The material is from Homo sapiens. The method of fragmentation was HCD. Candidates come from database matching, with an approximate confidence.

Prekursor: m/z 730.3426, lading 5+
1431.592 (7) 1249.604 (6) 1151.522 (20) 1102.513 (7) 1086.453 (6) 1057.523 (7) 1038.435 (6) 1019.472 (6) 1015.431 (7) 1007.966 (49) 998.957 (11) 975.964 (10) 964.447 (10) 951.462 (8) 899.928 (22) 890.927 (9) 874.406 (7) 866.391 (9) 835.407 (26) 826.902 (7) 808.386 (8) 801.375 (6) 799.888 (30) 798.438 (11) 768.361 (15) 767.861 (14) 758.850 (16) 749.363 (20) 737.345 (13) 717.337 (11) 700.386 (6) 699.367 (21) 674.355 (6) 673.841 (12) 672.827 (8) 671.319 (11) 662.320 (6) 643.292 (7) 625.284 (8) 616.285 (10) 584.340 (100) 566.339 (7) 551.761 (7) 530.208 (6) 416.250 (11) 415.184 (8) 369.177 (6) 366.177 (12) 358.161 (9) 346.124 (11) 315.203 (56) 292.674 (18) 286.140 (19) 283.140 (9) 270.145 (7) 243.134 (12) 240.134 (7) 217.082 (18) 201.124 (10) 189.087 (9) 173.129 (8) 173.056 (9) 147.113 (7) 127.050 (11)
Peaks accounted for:
147.113  y_1 +K
315.203  y_3 +PA
416.250  y_4 +T
584.340  y_6 +PA
292.674  y_6²⁺
699.367  y_7 +D
798.438  y_8 +V
671.319  y_12²⁺
749.363  y_14²⁺ +GV
799.888  y_15²⁺ +T
835.407  y_16²⁺ +A
899.928  y_17²⁺ +E
964.447  y_18²⁺ +E
1007.966  y_19²⁺ +S
173.056  b_2 +GD
286.140  b_3 +L
415.184  b_4 +E
530.208  b_5 +D
643.292  b_6 +L
1038.435  b_9 +EEH
1151.522  b_10 +L
717.337  b_13²⁺ +PGQ
767.861  b_14²⁺ +T
201.124  y_2-NH3
662.320  y_12-H2O²⁺
890.927  y_17-H2O²⁺
975.964  y_19-CH4SO²⁺
998.957  y_19-H2O²⁺
625.284  b_6-H2O
758.850  b_14-H2O²⁺
808.386  b_15-H2O²⁺
189.087  internal-SE-CO
217.082  internal-SE
243.134  internal-LE
270.145  internal-PAT
283.140  internal-PGQ
346.124  internal-SEE
358.161  internal-DLE
768.361  b_14²⁺+i
ID: GDLEDLEEHLPGQTVSEEATGVHM(+15.99)MQVDPATPAK
Match probability: 80%
Competing matches: GDLEDLEEHLPGQTVSEEATGVHMM(+15.99)QVDPATPAK [20%]
Localization is not certain.
Measured neutral mass: 3646.677 Da